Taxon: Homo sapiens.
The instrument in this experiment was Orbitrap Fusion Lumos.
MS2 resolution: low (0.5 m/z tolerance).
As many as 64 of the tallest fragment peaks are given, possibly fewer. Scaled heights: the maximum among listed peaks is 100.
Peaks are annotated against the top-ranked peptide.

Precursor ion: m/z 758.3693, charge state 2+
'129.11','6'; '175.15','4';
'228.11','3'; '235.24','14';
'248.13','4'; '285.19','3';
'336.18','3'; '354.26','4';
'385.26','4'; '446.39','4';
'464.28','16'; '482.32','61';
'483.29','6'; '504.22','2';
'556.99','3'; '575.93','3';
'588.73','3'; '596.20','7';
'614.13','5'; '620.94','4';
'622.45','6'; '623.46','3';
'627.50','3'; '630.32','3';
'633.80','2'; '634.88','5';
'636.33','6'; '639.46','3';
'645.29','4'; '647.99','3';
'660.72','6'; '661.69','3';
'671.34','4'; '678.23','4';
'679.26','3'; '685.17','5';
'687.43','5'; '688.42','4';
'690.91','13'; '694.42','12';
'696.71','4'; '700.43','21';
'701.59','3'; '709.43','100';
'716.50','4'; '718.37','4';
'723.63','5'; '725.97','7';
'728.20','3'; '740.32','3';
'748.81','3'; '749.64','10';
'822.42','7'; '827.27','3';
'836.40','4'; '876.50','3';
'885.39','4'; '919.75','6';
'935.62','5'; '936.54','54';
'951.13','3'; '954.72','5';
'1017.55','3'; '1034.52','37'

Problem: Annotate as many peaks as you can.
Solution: 248.13 y2 +TK, 385.26 y3 +H, 482.32 y4 +P, 822.42 y7 +PQD, 935.62 y8 +L, 285.19 b2 +RK, 694.42 b5 +S[Phospho]EL, 1034.52 b8 +PQD, 464.28 y4-18, 354.26 b3-98, 483.29 b4-98, 936.54 b8-98, 1017.55 b8-17, 709.43 parent-98^2, 749.64 parent-18^2

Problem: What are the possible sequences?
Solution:
- RKS[Phospho]ELPQDPHTK	confident